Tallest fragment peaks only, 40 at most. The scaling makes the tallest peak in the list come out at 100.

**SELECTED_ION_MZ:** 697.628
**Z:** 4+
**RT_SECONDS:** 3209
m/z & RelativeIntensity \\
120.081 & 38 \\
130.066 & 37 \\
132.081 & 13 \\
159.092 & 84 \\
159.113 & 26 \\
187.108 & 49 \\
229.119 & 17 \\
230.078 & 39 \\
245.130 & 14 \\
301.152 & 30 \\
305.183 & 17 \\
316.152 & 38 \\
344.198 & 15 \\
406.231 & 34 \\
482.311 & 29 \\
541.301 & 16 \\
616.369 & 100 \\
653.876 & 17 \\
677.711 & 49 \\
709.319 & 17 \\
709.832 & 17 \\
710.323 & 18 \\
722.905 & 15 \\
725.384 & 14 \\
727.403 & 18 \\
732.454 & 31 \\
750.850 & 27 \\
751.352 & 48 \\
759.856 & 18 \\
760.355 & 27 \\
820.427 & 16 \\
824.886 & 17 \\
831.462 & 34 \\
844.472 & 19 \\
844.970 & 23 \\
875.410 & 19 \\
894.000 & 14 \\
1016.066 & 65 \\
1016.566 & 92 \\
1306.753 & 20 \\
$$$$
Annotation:
m/z 482.311: y(4)+
m/z 732.454: y(6)+
m/z 541.301: y(9)++
m/z 1306.753: y(11)+
m/z 653.876: y(11)++
m/z 844.472: y(14)++
m/z 894.000: y(15)++
m/z 1016.066: y(17)++
m/z 677.711: y(17)+++
m/z 230.078: b(3)+
m/z 316.152: int SVE
m/z 344.198: int PFV
m/z 725.384: int PFVLMH
m/z 120.081: immonium F
m/z 844.970: y(14)++ 13C
m/z 1016.566: y(17)++ 13C
Ranked matches: {"GGDVSVELPFVLMHPKPHDHIPLPR": 0.90}
Elemental formula: C128H199N35O33S | Monoisotopic mass: 2786.4690 Da | Intensity explained: 42% | Bonds covered: 8 of 24 | Organism: Homo sapiens | Order not fixed by the main ion series: G1-D3, V4-L8, P9-F10, L12-H14, P15-K16, P17-D19, H20-I21, P22-R25

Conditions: Source species: Homo sapiens. The digesting enzyme was trypsin. Fragmentation: HCD.